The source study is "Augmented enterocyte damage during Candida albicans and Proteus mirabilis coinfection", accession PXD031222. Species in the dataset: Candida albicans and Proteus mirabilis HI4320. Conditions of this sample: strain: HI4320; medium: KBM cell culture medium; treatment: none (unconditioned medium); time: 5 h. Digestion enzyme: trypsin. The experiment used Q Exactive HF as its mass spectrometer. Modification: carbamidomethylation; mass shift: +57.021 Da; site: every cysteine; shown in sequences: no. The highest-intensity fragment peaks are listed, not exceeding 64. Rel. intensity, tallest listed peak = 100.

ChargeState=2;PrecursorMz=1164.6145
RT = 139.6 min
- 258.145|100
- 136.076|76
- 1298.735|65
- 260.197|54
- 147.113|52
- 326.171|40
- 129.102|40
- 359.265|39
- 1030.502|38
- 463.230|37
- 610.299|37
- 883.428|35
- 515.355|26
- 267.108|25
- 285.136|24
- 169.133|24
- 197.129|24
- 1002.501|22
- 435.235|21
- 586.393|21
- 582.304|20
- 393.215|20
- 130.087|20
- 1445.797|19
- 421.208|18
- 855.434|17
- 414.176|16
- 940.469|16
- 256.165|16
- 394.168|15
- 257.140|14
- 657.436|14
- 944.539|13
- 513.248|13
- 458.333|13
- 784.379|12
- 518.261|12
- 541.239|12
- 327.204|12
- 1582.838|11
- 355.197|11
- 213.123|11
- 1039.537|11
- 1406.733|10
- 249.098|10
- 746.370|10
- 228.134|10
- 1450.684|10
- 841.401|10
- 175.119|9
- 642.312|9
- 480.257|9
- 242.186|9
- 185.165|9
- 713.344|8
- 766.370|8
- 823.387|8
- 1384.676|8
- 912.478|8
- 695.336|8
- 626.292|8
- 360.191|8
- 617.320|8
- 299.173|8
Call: SGLYPVEHFPSGLGTEAAGVVIK
P(correct): 0.99
PTMs: none
Elemental formula: C107H166N26O32
Explained intensity: 81%
Bond coverage: 14 of 22
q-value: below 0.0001
Source protein: NADPH:quinone reductase (qor, B4EYI5)
Protein's organism: Proteus mirabilis
Measured neutral mass: 2327.214 Da
Ion assignments:
* 147.113 = y1
* 260.197 = y2
* 359.265 = y3
* 458.333 = y4
* 515.355 = y5
* 586.393 = y6
* 657.436 = y7
* 944.539 = y10
* 1298.735 = y14
* 1445.797 = y15
* 258.145 = b3
* 421.208 = b4
* 518.261 = b5
* 746.370 = b7
* 883.428 = b8
* 1030.502 = b9
* 1384.676 = b13
* 129.102 = y1-H2O
* 130.087 = y1-NH3
* 242.186 = y2-H2O
* 393.215 = a4
* 855.434 = a8
* 1002.501 = a9
* 169.133 = int. PV-CO
* 197.129 = int. PV
* 228.134 = int. GLG
* 249.098 = int. EH-H2O
* 256.165 = int. GVV
* 257.140 = int. HF-CO
* 267.108 = int. EH
* 285.136 = int. HF
* 299.173 = int. AAGV
* 326.171 = int. PVE
* 327.204 = int. AGVV
* 355.197 = int. PSGL
* 360.191 = int. YPV
* 414.176 = int. EHF
* 463.230 = int. PVEH
* 513.248 = int. VEHF
* 610.299 = int. PVEHF
* 136.076 = Imm-Y